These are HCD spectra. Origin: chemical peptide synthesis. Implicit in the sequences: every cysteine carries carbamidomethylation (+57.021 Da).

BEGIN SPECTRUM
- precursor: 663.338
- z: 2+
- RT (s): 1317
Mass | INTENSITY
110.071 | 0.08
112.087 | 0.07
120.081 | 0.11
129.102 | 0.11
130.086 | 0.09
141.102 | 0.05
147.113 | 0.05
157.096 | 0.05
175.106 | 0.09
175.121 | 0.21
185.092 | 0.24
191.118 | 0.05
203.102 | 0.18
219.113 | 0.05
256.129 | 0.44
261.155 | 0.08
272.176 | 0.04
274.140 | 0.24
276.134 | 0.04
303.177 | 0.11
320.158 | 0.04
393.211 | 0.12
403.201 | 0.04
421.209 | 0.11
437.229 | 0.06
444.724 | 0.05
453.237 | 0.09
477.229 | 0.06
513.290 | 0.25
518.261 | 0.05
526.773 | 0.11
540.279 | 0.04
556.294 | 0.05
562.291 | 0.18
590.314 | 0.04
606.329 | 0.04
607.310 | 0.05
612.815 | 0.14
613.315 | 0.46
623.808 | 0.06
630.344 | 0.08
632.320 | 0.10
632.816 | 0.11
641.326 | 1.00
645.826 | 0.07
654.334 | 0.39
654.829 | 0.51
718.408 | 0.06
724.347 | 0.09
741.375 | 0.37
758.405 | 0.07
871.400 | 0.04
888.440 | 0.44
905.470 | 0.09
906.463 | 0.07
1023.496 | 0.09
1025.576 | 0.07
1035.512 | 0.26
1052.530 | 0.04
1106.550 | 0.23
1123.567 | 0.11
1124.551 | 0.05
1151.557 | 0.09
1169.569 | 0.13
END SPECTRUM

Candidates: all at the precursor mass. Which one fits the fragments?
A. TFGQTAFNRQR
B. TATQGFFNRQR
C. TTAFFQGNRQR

Answer: C (TTAFFQGNRQR).

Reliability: 99%
Marked peaks: 112.087 = immonium R-NH3, 120.081 = immonium F, 175.106 = a2, 175.121 = y1, 185.092 = b2-H2O, 191.118 = internal AF-CO, 203.102 = b2, 219.113 = internal AF, 256.129 = b3-H2O, 274.140 = b3, 276.134 = internal FQ, 303.177 = y2, 320.158 = internal TAF, 393.211 = a4, 403.201 = b4-H2O, 421.209 = b4, 444.724 = y7-NH3++, 453.237 = y7++, 518.261 = y8-NH3++, 526.773 = y8++, 556.294 = y4-NH3, 562.291 = y9++, 612.815 = y10++, 613.315 = y5-NH3, 630.344 = y5, 654.334 = precursor-H2O++, 654.829 = precursor-NH3++, 741.375 = y6-NH3, 758.405 = y6, 888.440 = y7-NH3, 905.470 = y7, 1023.496 = b9, 1035.512 = y8-NH3, 1052.530 = y8, 1106.550 = y9-NH3, 1123.567 = y9, 1151.557 = b10